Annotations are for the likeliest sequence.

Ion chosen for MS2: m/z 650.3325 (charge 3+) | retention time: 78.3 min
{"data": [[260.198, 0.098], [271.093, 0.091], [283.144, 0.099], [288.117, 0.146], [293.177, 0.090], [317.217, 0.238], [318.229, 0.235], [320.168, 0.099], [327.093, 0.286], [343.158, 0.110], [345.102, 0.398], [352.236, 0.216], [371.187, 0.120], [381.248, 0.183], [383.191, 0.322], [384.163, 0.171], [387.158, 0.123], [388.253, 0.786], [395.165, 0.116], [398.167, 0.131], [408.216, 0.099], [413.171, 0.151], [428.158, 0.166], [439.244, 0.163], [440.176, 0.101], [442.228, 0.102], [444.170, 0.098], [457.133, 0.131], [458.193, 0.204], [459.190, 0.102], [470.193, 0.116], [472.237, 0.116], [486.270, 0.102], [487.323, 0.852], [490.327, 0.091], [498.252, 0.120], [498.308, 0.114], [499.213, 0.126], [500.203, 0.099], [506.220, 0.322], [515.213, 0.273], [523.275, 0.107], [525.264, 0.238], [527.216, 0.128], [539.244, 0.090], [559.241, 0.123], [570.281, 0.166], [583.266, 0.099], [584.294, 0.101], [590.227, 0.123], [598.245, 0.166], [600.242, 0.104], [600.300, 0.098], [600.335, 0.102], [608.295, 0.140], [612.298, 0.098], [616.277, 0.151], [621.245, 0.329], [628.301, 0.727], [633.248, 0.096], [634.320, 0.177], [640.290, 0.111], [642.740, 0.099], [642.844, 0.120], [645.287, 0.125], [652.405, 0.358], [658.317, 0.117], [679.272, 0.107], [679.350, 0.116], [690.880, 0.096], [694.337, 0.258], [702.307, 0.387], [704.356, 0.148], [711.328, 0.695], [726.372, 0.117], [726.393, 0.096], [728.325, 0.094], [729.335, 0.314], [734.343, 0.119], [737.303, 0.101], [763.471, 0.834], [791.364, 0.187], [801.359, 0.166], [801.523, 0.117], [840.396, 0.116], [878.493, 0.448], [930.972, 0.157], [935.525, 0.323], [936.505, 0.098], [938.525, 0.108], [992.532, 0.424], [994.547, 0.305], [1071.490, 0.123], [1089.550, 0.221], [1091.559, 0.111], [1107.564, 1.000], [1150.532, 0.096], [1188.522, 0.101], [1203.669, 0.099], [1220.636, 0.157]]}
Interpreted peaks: 260.198 = y2; 317.217 = y3; 388.253 = y4; 487.323 = y5; 763.471 = y7; 878.493 = y8; 935.525 = y9; 992.532 = y10; 1107.564 = y11; 1220.636 = y12; 444.170 = b5; 515.213 = b6; 628.301 = b7; 729.335 = b8; 1071.490 = b12; 1089.550 = y11-H2O; 930.972 = y19-NH3++; 711.328 = b8-H2O; 600.300 = a7; 343.158 = internal-LDGG; 345.102 = internal-DGGD
Candidate: AGEADAITLDGGDIYVAGLK
Certainty: confident
Monoisotopic mass: 1947.9789 Da
Matched intensity: 42%
Bond coverage: 13 of 19
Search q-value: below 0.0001
From protein: Serotransferrin (tfa, A0A8D0AFZ3)
Protein positions: 64-83
Residues whose order the peaks leave open: A1-D5, I14-Y15, L19-K20

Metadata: Peptides were produced with trypsin as the protease. The instrument was timsTOF Pro.